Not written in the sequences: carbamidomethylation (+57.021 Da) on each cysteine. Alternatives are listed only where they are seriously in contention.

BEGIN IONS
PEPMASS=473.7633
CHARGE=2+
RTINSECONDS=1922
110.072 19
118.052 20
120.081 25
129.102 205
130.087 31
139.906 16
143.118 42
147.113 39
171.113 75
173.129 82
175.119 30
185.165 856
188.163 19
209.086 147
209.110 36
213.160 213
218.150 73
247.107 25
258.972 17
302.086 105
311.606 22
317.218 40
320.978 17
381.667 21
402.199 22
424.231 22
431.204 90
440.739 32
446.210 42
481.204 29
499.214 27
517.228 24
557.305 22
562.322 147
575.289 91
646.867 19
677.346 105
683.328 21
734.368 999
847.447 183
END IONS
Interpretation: VLGDGSTVAK
Conf.: 99%
Modifications: none
Monoisotopic mass: 945.5131 Da
Bond coverage: 7 of 9
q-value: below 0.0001
Protein: Peptide ABC transporter substrate-binding protein (BSQ49_01060, A0A3S6QM83)
Measured neutral mass: 945.512 Da
Order not fixed by the main ion series: G5-T7
Peak assignments: 734.37 y8+; 185.17 a2+; 213.16 b2+; 129.10 y1-H2O+; 847.45 y9+; 562.32 y6+; 677.35 y7+; 171.11 int. LG; 218.15 y2+; 143.12 int. LG-CO; 317.22 y3+; 147.11 y1+; 130.09 y1-NH3+; 424.23 y9++

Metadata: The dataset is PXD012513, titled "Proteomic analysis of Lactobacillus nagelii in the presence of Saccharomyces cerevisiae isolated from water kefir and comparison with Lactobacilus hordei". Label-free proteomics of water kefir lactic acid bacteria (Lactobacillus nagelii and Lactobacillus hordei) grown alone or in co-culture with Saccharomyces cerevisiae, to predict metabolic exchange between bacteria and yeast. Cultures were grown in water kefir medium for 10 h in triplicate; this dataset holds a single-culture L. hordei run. Experimental condition: organism: Liquorilactobacillus hordei; strain: TMW 1.1822; material: whole culture cells; treatment: none (single culture); time: 10 hour; medium: water kefir medium. Protease: trypsin. Instrument used: Q Exactive HF. Fragmentation used: HCD.